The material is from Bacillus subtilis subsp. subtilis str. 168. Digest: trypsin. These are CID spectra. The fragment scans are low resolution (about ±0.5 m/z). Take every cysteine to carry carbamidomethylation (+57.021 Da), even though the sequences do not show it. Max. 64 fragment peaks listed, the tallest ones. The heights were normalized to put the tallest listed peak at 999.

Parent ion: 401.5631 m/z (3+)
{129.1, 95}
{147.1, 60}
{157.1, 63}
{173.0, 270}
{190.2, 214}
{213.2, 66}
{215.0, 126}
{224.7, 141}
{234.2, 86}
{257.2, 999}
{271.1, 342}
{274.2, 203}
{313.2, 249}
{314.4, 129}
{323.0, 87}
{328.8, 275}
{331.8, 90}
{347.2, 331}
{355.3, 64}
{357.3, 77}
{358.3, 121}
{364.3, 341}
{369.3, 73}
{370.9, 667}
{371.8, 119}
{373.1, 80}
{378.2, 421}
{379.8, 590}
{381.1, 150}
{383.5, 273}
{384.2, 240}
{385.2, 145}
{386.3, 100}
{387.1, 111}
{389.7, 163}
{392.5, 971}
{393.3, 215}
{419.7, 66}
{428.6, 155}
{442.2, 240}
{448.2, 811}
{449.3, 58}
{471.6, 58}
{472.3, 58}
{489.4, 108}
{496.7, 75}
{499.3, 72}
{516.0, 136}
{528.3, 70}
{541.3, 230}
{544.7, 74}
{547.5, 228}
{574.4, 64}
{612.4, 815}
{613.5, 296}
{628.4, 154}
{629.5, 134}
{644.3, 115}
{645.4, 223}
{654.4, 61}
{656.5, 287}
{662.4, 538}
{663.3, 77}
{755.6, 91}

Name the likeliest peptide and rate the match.
  GDRIVDVTLSK (firm)

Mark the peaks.
147.1 (y1), 234.2 (y2), 347.2 (y3), 448.2 (y4), 224.7 (y4(2+)), 547.5 (y5), 274.2 (y5(2+)), 662.4 (y6), 331.8 (y6(2+)), 516.0 (y9(2+)), 173.0 (b2), 442.2 (b4), 541.3 (b5), 271.1 (b5(2+)), 656.5 (b6), 328.8 (b6(2+)), 378.2 (b7(2+)), 369.3 (b7-H2O(2+)), 449.3 (y4+i), 663.3 (y6+i)

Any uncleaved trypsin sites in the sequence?
Yes; the enzyme missed 1, after R3.